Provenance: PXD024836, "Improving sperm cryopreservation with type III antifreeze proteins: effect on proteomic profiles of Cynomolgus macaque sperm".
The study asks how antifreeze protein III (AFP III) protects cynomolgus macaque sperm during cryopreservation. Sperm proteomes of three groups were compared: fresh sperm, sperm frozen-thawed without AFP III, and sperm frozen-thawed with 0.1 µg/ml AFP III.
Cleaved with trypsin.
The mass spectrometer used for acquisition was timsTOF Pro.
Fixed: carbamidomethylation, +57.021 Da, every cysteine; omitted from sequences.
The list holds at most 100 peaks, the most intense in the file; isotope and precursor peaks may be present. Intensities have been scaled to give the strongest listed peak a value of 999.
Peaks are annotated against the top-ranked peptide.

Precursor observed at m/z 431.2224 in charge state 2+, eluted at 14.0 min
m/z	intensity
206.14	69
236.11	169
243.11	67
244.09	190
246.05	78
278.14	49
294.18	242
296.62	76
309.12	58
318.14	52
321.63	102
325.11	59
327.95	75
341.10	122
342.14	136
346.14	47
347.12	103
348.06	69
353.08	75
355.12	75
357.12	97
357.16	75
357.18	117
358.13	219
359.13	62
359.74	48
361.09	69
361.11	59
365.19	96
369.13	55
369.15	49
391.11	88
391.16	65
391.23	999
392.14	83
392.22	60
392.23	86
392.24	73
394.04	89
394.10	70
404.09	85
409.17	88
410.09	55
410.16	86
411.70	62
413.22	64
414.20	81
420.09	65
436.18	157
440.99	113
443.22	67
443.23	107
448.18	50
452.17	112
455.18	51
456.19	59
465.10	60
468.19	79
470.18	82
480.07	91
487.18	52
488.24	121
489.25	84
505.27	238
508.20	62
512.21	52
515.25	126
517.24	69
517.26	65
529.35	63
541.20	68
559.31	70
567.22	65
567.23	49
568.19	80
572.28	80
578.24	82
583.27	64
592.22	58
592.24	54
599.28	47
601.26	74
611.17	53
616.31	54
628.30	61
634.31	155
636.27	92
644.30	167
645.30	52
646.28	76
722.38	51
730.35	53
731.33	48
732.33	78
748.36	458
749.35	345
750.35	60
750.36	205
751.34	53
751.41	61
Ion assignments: 294.18 -> y(2) | 358.13 -> internal NEN | 359.13 -> internal NEN M+1 | 391.23 -> y(3) | 488.24 -> y(4)-NH3 | 505.27 -> y(4) | 616.31 -> y(5)-H2O | 634.31 -> y(5) | 730.35 -> y(6)-H2O | 731.33 -> y(6)-NH3 | 748.36 -> y(6) | 749.35 -> y(6) M+1 | 750.36 -> y(6) M+2
ID: LNENPFK
Confidence: 99%
PTMs: none | Elemental formula: C39H60N10O12 | Theoretical neutral mass: 860.4392 Da | Precursor error: -10.4 ppm | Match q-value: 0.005 | Residues the ladder does not order: F6-K7